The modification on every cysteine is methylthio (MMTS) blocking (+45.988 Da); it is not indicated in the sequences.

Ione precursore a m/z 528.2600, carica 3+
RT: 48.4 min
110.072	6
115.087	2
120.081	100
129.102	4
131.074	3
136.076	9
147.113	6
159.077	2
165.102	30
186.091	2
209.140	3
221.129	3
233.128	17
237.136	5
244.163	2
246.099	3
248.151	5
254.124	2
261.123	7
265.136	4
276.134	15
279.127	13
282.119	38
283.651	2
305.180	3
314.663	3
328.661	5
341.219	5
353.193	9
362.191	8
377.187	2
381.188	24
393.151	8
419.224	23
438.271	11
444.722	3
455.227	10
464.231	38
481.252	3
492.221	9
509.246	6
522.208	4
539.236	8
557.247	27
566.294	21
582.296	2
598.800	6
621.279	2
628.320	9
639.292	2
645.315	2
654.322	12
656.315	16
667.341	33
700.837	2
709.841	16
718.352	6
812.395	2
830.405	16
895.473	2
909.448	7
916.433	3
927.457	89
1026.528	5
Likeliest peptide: FQGSHVPYTFGGGTK - 99%
PTMs: none
Precursor error: +0.4 ppm
Cleavages seen: 11 of 14
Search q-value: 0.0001
Peptide ends: one end was not made by the enzyme
Order not shown by the fragments: G3-S4, G13-T14
Fragment matches: {"110.072": "imm H", "120.081": "imm F", "129.102": "y1-H2O", "136.076": "imm Y", "147.113": "y1", "159.077": "int(GT)", "209.140": "int(HV-CO)", "233.128": "int(PY-CO)", "237.136": "int(HV)", "261.123": "int(PY)", "276.134": "b2", "279.127": "b5^2+", "282.119": "int(GSH)", "283.651": "y6^2+", "305.180": "y3", "328.661": "b6^2+", "377.187": "b7^2+", "381.188": "int(GSHV)", "419.224": "y5", "455.227": "y9-H2O^2+", "464.231": "y9^2+", "509.246": "b9^2+", "539.236": "b5-H2O", "557.247": "b5", "566.294": "y6", "582.296": "y11^2+", "628.320": "a6", "639.292": "b6-NH3", "645.315": "y13-H2O^2+", "654.322": "y13^2+", "656.315": "b6", "667.341": "y7", "718.352": "y14^2+", "812.395": "y8-H2O", "830.405": "y8", "909.448": "y9-H2O", "916.433": "b8", "927.457": "y9", "1026.528": "y10"}

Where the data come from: The sample was digested using trypsin. Spectra from LTQ Orbitrap Elite.